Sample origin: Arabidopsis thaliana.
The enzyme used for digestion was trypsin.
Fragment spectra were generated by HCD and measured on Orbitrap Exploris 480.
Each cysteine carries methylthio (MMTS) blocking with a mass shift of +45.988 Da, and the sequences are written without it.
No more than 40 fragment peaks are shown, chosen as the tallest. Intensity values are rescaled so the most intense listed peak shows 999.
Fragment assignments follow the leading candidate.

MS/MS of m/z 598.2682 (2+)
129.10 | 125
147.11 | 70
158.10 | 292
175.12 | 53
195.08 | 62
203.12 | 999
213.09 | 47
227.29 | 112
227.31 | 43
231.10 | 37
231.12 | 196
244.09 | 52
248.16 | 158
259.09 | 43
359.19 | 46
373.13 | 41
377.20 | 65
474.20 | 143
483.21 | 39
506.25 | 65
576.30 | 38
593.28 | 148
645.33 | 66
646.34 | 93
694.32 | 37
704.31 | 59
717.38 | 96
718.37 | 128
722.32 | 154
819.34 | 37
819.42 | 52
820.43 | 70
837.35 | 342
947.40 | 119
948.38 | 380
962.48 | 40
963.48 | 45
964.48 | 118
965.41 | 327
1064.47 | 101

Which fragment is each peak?
y1-H2O 129.10, y1 147.11, y2 248.16, b3 359.19, y3 377.20, y4 506.25, y5 593.28, y6-H2O 704.31, y6 722.32, b7 819.34, y7 837.35, b8 948.38

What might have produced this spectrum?
KTEDESEETK
Match probability: 99%

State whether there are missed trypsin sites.
Number missed: 1, directly after K1.

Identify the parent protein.
Small RNA degrading nuclease 3 (SDN3, Q8RXK2), residues 587 to 596; the same sequence is also encoded elsewhere (other genes: 1).

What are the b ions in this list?
b3, b7 and b8.

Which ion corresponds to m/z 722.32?
The annotation at m/z 722.32 is y6, which stands for the last 6 residues (ESEETK), charge 1+.